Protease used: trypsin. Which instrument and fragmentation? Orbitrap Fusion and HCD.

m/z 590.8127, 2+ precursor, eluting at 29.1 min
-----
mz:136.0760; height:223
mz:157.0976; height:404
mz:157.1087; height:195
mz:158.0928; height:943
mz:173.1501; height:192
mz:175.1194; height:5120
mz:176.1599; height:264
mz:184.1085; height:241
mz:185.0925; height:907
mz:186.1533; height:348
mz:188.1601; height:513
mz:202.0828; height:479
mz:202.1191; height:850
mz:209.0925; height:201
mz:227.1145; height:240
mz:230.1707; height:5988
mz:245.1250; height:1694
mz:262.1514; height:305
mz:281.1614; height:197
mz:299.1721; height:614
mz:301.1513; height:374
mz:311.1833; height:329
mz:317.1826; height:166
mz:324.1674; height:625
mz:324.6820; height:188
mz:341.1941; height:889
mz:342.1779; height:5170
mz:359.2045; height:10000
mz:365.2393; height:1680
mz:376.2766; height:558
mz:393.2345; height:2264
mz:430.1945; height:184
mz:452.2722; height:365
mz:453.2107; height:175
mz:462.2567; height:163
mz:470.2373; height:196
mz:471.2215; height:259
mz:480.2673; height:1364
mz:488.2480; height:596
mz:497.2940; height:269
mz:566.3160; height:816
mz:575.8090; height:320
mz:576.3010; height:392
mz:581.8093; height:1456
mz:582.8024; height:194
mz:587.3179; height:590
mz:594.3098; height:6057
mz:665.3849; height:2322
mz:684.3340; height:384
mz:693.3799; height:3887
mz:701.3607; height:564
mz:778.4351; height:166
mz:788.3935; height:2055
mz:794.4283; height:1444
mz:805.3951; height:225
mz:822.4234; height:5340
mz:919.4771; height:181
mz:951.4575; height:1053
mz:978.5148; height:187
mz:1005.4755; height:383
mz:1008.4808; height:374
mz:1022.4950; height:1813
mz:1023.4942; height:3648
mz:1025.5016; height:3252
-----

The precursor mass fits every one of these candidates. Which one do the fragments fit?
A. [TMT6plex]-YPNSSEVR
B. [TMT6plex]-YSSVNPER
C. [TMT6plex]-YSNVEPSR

(C)
Matched fragment ions of the b and y series: 3 for A, 5 for B and 13 for C.

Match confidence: confident
Explained peaks:
136.0760	imm Y
157.0976	int. PS-CO
157.1087	y1-H2O
158.0928	y1-NH3
175.1194	y1
185.0925	int. PS
202.0828	int. SN
230.1707	intact tag
245.1250	y2-NH3
262.1514	y2
301.1513	int. SNV
341.1941	y3-H2O
342.1779	y3-NH3
359.2045	y3
365.2393	a1
393.2345	b1
430.1945	int. SNVE
452.2722	a2
462.2567	b2-H2O
470.2373	y4-H2O
471.2215	y4-NH3
480.2673	b2
488.2480	y4
566.3160	a3
576.3010	b3-H2O
581.8093	prec-H2O^2+
587.3179	y5
594.3098	b3
665.3849	a4
684.3340	y6-NH3
693.3799	b4
701.3607	y6
788.3935	y7
794.4283	a5
805.3951	b5-NH3
822.4234	b5
919.4771	b6